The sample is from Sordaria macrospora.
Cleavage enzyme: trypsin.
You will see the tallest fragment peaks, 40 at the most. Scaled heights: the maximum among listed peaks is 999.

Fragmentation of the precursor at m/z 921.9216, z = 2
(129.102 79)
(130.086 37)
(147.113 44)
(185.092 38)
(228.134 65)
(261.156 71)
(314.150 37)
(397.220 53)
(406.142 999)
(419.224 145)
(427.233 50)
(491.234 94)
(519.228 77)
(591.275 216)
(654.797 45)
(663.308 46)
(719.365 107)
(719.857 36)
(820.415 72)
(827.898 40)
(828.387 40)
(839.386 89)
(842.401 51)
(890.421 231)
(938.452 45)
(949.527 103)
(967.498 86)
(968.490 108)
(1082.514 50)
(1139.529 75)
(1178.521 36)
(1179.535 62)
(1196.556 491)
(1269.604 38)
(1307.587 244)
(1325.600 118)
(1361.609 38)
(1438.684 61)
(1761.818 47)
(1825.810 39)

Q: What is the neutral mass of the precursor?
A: First m/z − 1.00728, then × 2: 1841.829 Da.

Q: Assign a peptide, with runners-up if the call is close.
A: [-17.0265]-QFM[+15.9949]IQGGDFTKGDGTGGK
Estimated confidence: firm, 99%

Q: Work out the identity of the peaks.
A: 129.102 (y1-H2O); 130.086 (y1-NH3); 147.113 (y1); 261.156 (y3); 406.142 (b3); 419.224 (y5); 491.234 (a4); 519.228 (b4); 591.275 (y7); 719.365 (y8); 820.415 (y9); 1082.514 (y11); 1139.529 (y12); 1179.535 (y13-NH3); 1196.556 (y13); 1307.587 (y14-NH3)

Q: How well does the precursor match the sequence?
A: By calculation the m/z is 921.9200, which means an error of +1.8 ppm.

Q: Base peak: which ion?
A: It is b3 at m/z 406.142: the first 3 residues (QFM), charge 1+.